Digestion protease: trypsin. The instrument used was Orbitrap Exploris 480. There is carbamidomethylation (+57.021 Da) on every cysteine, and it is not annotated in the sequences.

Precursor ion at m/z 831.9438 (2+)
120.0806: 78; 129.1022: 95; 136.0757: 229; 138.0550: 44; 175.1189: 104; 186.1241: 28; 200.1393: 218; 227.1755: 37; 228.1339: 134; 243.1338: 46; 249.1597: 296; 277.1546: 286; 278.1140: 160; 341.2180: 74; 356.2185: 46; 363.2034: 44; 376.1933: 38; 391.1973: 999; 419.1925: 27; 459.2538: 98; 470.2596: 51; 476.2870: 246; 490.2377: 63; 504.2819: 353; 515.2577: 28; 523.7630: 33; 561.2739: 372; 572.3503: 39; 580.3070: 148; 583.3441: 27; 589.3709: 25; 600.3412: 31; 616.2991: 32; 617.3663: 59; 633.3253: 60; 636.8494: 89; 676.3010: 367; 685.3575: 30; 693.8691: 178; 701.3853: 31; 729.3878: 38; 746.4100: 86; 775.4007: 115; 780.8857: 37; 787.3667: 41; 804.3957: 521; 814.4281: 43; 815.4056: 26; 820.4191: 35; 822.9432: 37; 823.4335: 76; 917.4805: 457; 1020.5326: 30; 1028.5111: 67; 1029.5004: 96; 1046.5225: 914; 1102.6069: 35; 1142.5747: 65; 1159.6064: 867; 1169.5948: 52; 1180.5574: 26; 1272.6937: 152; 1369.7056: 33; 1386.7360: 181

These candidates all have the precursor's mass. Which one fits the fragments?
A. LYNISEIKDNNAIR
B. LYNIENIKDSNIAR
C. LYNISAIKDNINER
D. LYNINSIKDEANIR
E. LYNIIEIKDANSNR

Best fit: E

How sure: 0.99
Fragment assignments: 136.08 [imm(Y)], 175.12 [y1], 200.14 [internal-NI-CO], 227.18 [internal-II], 228.13 [internal-NI], 243.13 [internal-IE], 249.16 [a2], 277.15 [b2], 278.11 [internal-YN], 341.22 [internal-NII], 356.22 [internal-IIE], 363.20 [a3], 376.19 [y3], 391.20 [b3], 470.26 [internal-NIIE], 476.29 [a4], 490.24 [y4], 504.28 [b4], 523.76 [y9 2+], 561.27 [y5], 580.31 [y10 2+], 589.37 [a5], 600.34 [b5-NH3], 617.37 [b5], 636.85 [y11 2+], 676.30 [y6], 685.36 [y12-NH3 2+], 693.87 [y12 2+], 729.39 [b6-NH3], 746.41 [b6], 775.40 [y13 2+], 787.37 [y7-NH3], 804.40 [y7], 822.94 [prec-H2O 2+], 823.43 [prec-NH3 2+], 917.48 [y8], 1028.51 [y9-H2O], 1029.50 [y9-NH3], 1046.52 [y9], 1102.61 [b9], 1142.57 [y10-NH3], 1159.61 [y10], 1272.69 [y11], 1369.71 [y12-NH3], 1386.74 [y12]